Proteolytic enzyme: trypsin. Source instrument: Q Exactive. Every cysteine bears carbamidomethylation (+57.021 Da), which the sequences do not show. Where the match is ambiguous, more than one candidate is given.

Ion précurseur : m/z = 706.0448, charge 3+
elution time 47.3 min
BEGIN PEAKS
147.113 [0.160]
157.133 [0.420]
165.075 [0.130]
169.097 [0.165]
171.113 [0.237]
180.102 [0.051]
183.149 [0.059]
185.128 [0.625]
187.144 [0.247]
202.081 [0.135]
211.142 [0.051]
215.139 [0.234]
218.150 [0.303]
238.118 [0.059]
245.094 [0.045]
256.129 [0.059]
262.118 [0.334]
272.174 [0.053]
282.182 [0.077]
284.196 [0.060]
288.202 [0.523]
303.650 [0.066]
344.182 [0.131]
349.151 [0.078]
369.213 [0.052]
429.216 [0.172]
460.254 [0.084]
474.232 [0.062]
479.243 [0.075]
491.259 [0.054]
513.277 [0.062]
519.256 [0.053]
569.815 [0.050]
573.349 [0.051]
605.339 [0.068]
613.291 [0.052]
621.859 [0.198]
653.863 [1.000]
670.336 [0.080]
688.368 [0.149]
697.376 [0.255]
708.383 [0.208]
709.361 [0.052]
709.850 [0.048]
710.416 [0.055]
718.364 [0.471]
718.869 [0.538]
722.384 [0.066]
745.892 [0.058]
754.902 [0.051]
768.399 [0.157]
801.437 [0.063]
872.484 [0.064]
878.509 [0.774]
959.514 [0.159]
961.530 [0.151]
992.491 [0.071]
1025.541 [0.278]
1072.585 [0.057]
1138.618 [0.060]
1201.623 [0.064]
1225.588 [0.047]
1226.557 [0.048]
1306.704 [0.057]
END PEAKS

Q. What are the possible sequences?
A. YKGLFNSPAIM[Oxidation]PAHILEAK, confident

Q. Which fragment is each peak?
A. 147.11: y1, 218.15: y2, 238.12: internal SPA-H2O, 256.13: internal SPA, 282.18: internal PAI, 349.15: internal FNS, 369.21: internal SPAI, 429.22: internal PAIM[Oxidation], 513.28: y9(2+), 569.82: y10(2+), 573.35: y5, 605.34: y11(2+), 621.86: y12-CH4SO(2+), 653.86: y12(2+), 688.37: y13-H2O(2+), 697.38: y13(2+), 710.42: y6, 745.89: y14-NH3(2+), 878.51: y8, 1025.54: y9, 1138.62: y10, 1306.70: y12

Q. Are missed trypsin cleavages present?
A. Missed sites: 1, after K2.

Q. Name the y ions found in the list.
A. y1, y2, y5, y6, y8, y9, y10, y11, y12 and y13.

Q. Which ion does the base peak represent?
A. m/z 653.863 is assigned as y12(2+), that is, the last 12 residues (PAIMPAHILEAK), charge 2+.

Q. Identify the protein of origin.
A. Dipeptide/oligopeptide ABC transporter periplasmic protein (RAM_41245, A0A9R0P5V1), residues 196 to 214.